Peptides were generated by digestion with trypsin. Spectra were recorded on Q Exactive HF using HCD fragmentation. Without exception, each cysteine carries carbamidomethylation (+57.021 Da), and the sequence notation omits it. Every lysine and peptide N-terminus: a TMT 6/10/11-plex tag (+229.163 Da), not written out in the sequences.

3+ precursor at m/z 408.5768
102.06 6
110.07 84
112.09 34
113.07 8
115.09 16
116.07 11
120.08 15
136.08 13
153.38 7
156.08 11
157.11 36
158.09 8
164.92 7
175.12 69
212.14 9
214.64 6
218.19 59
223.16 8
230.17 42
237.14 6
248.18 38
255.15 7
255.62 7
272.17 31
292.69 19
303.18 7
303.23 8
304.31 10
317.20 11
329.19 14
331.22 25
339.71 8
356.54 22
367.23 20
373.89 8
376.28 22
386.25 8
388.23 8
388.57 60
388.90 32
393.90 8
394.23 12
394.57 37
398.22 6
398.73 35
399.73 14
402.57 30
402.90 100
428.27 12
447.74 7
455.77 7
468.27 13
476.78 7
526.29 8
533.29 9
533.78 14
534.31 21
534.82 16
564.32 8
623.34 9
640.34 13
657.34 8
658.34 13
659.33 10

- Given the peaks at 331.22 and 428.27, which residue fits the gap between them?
  The residue mass of proline (P) is 97.05, which matches the gap of 97.05.

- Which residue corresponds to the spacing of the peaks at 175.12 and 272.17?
  Between the peaks lies a gap of 97.05, matching proline (P), for which the residue mass is 97.05.

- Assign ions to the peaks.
  175.12: y1 +R
272.17: y2 +P
214.64: y3++ +R
331.22: b1 +T
428.27: b2 +P
292.69: b3++ +R
398.73: b5++ +PD
476.78: b6++ +R
157.11: y1-H2O
158.09: y1-NH3
255.15: y2-NH3
623.34: y5-NH3
468.27: b6-NH3++
303.23: a1
402.57: precursor-H2O+++
402.90: precursor-NH3+++
112.09: imm R-NH3
230.17: intact tag

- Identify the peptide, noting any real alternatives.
  TPRPDRPR, 0.99

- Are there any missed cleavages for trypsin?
  No missed sites.